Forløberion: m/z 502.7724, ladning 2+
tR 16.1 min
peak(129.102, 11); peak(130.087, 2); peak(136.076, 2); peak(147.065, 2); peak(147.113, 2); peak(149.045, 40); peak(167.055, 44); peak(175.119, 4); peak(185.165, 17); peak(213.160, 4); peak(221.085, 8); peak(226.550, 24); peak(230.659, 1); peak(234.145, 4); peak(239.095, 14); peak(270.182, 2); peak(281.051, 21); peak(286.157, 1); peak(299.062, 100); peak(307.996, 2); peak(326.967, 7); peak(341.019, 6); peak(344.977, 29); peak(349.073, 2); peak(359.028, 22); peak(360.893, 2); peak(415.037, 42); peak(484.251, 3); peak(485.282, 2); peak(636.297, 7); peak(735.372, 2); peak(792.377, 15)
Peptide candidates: {"VIGVGSNSGSK": 0.90}
Mods: none
Theoretical neutral mass: 1003.5298 Da
Precursor mass error: +0.4 ppm
Bond coverage: 5 of 10
Fragment ions: 129.102 (y1-H2O); 130.087 (y1-NH3); 147.113 (y1); 185.165 (a2); 213.160 (b2); 234.145 (y2); 270.182 (b3); 636.297 (y7); 735.372 (y8); 792.377 (y9)

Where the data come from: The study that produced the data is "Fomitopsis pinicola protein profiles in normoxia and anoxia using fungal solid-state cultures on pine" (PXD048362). The sample comes from Fomitopsis pinicola. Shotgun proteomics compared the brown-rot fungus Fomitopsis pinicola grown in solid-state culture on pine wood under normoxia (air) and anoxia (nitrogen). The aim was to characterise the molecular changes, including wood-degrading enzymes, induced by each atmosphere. Enzymatic digestion was performed using trypsin. These spectra were measured on Orbitrap Exploris 480.